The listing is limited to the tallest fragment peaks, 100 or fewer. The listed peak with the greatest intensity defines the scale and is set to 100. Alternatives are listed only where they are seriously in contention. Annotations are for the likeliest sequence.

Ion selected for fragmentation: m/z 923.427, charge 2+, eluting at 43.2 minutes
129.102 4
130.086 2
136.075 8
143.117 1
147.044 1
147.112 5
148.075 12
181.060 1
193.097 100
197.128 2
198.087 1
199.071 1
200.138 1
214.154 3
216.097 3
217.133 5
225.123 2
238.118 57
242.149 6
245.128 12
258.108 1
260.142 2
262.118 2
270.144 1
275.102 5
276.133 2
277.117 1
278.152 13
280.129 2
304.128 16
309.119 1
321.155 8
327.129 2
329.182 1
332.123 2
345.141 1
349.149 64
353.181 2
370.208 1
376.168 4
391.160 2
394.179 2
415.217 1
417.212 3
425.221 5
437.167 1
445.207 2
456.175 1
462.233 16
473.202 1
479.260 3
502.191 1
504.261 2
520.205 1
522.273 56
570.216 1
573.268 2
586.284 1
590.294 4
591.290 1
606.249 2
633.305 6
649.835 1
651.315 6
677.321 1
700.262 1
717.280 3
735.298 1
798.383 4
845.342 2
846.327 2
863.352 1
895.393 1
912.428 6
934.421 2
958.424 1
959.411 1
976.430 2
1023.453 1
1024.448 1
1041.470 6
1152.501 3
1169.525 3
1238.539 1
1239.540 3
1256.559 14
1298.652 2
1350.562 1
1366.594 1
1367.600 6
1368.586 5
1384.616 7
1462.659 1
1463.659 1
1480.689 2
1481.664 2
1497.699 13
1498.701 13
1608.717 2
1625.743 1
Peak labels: 147.112 (y1 +K) | 278.152 (y2 +M) | 425.221 (y3 +F) | 522.273 (y4 +P) | 651.315 (y5 +E) | 798.383 (y6 +F) | 912.428 (y7 +N) | 1041.470 (y8 +E) | 1169.525 (y9 +Q) | 1256.559 (y10 +S) | 1384.616 (y11 +Q) | 1497.699 (y12 +L) | 1625.743 (y13 +Q) | 349.149 (b2 +(cam)-YQ) | 462.233 (b3 +L) | 590.294 (b4 +Q) | 677.321 (b5 +S) | 934.421 (b7 +QE) | 129.102 (y1-18) | 130.086 (y1-17) | 260.142 (y2-18) | 504.261 (y4-18) | 633.305 (y5-18) | 895.393 (y7-17) | 1023.453 (y8-18) | 1024.448 (y8-17) | 1152.501 (y9-17) | 1238.539 (y10-18) | 1239.540 (y10-17) | 1366.594 (y11-18) | 1367.600 (y11-17) | 1608.717 (y13-17) | 332.123 (b2-17) | 445.207 (b3-17) | 573.268 (b4-17) | 193.097 (a1) | 321.155 (a2) | 198.087 (int(QS-18)) | 214.154 (int(QL-28)) | 216.097 (int(QS)) | 217.133 (int(PF-28)) | 242.149 (int(QL)) | 245.128 (int(PF)) | 258.108 (int(QE)) | 262.118 (int(NF)) | 277.117 (int(FE)) | 327.129 (int(SQE-18)) | 329.182 (int(LQS)) | 345.141 (int(SQE)) | 370.208 (int(QLQ)) | 376.168 (int(PFM)) | 391.160 (int(ENF)) | 520.205 (int(ENFE)) | 136.075 (Y immonium) | 1498.701 (y12 iso1)
Interpretation: (cam)-YQLQSQENFEPFMK
Confidence: moderate, 80%

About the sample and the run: Sample details: material: liver. The peptides come from proteins digested with trypsin. Fragmentation was done with HCD.